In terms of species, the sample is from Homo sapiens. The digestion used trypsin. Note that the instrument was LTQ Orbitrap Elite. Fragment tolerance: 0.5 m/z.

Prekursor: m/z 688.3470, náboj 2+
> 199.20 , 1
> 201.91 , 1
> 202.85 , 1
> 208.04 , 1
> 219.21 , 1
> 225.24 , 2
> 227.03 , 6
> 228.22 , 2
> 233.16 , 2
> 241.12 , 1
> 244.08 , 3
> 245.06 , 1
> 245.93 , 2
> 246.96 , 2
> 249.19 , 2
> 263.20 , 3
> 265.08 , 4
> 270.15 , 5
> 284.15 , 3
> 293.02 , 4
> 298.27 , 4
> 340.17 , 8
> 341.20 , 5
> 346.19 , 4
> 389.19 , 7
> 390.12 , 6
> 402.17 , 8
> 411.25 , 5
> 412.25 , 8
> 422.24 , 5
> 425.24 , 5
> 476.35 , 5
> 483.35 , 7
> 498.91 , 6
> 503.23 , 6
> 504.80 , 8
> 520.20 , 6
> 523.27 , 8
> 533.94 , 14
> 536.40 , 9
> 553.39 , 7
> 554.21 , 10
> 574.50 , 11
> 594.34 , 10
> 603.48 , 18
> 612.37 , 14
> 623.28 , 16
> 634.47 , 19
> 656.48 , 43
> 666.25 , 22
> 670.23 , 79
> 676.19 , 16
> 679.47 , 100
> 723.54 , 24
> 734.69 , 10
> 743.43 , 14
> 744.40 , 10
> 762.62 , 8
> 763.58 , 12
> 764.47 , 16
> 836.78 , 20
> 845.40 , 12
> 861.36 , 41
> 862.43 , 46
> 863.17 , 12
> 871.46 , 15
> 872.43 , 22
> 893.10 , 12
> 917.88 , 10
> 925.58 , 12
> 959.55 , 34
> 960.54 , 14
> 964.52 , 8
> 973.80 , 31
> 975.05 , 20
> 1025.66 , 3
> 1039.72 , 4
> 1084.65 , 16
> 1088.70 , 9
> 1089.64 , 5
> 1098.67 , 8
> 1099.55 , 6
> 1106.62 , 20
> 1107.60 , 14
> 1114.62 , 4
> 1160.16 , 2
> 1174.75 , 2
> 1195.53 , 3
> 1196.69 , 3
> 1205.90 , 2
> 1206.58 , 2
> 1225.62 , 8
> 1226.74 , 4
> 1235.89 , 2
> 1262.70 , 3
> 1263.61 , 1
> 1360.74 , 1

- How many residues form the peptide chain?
  The peptide has 12 residues.

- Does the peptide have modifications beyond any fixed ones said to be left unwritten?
  Yes, record a SILAC label on K12.

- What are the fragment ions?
  prec-H2O²⁺ = 679.47; y8 = 959.55; y7 = 872.43; y9 = 1106.62; y10²⁺ = 603.48; b7 = 764.47; y6 = 743.43; y5 = 612.37; y9 isotope = 1107.60; y8 isotope = 960.54; y5-H2O or y10-H2O²⁺ = 594.34; b11 = 1225.62; y3 = 412.25; b9 = 964.52; y4 = 483.35; a5 = 476.35; b3 = 270.15; y2 = 298.27; b11 isotope = 1226.74; y11 = 1262.70; y11 isotope = 1263.61

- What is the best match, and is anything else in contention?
  * LGVFSEMEANFK[+4.0251], 0.99

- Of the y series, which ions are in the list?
  y2, y3, y4, y5, y6, y7, y8, y9, y10 and y11.

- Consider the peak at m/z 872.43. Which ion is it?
  The signal at m/z 872.43 corresponds to y7, namely the last 7 residues (EMEANFK), charge 1+.

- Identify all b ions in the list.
  b3, b7, b9 and b11.